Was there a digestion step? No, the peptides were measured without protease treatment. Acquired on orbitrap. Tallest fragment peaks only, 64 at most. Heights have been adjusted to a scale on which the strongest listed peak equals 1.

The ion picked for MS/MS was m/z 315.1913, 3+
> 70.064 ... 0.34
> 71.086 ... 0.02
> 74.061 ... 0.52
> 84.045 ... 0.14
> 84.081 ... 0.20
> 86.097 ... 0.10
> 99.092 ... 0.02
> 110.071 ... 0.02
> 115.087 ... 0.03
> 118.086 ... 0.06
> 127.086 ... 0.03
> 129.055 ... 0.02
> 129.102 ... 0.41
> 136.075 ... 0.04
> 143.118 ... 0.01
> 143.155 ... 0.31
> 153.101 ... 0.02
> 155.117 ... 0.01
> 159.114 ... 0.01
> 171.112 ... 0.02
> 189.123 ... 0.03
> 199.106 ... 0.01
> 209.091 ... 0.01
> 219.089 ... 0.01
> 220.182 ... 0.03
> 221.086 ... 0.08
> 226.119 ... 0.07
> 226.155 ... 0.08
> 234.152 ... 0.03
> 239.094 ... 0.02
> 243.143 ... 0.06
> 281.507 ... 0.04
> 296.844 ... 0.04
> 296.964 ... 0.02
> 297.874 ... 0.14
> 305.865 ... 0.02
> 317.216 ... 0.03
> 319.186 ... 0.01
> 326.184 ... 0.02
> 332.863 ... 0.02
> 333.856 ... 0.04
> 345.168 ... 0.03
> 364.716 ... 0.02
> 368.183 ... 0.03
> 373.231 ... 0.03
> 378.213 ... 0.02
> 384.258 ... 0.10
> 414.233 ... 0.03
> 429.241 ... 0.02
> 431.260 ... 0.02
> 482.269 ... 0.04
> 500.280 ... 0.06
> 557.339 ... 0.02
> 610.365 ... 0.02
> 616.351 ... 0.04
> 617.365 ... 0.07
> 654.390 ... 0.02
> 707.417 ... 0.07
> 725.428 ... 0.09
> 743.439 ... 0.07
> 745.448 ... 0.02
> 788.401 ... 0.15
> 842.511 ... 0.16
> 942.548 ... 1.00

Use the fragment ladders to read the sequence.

The precursor at m/z 315.1913 with charge 3+ has a neutral mass of 942.552 Da.

The y ions, taken from the C-terminus, build up from water plus a proton (19.018):
y1 118.086: +99.068 = V
y2 189.123: +71.037 = A
y3 317.216: +128.093 = K
y4 431.260: +114.044 = N
y6 617.365: +186.105 = a gap consistent with S + V
y7 745.448: +128.083 = K
y8 842.511: +97.063 = P
Interval from the last y ion to the full peptide (MH+): 101.05 = T

b fragments, read from the N-terminus, starting with one proton (1.007):
b2 199.106: +198.099 = a gap consistent with P + T
b4 414.233: +215.127 = a gap consistent with K + S

From b 414.233, y 617.365 and the neutral mass: 87.03 = S
From b 414.233, y 431.260 and the neutral mass: 99.07 = V

Peptide matched to the spectrum: TPKSVNKAV, computed mass 942.550 Da.

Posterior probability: 99%
Fragment annotation: 74.061 a1, 70.064 immonium P, 84.081 immonium K-NH3, 842.511 y8, 617.365 y6, 118.086 y1, 281.507 y8 3+, 317.216 y3, 189.123 y2, 373.231 y7 2+, 414.233 b4, 745.448 y7, 431.260 y4, 654.390 internal PKSVNK, 429.241 internal KSVN, 364.716 y7-NH3 2+, 171.112 a2, 159.114 y3 2+, 199.106 b2